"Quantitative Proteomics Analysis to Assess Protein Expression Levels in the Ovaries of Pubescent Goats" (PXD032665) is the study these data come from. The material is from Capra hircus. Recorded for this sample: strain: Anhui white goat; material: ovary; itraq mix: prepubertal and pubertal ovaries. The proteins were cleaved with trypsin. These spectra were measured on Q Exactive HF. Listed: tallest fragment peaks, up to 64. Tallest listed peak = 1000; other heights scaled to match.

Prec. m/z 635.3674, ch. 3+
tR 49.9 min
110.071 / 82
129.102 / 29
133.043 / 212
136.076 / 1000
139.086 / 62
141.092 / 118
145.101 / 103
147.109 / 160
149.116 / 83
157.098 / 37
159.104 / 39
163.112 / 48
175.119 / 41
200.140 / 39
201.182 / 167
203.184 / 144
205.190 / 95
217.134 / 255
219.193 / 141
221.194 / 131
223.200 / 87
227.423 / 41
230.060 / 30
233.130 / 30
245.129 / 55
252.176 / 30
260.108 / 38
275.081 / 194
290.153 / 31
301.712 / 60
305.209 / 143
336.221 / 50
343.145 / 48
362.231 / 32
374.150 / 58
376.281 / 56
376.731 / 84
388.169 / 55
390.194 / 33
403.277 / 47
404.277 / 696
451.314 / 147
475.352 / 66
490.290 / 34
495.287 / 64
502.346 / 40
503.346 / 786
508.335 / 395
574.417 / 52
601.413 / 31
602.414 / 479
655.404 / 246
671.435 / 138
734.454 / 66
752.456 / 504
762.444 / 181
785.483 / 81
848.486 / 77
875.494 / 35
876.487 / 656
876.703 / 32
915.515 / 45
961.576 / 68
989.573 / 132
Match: [iTRAQ8plex]-VVVC[Carbamidomethyl]NLYPFGK[iTRAQ8plex], probability 0.99
Modifications: an iTRAQ 8-plex tag on the N-terminus, carbamidomethylation on C4 and an iTRAQ 8-plex tag on K11
Theoretical neutral mass: 1903.0851 Da
Mass error: -2.5 ppm
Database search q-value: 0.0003
Protein's organism: Capra hircus
Order not shown by the fragments: none
Peak assignments: 133.043 = imm C(cam); 136.076 = imm Y; 217.134 = internal-PF-CO; 245.129 = internal-PF; 275.081 = internal-C[Carbamidomethyl]N; 305.209 = whole tag; 376.281 = a1; 376.731 = y4²⁺; 404.277 = b1; 451.314 = y1; 475.352 = a2; 503.346 = b2; 508.335 = y2; 574.417 = a3; 602.414 = b3; 655.404 = y3; 734.454 = a4; 752.456 = y4; 762.444 = b4; 848.486 = a5; 876.487 = b5; 915.515 = y5; 961.576 = a6; 989.573 = b6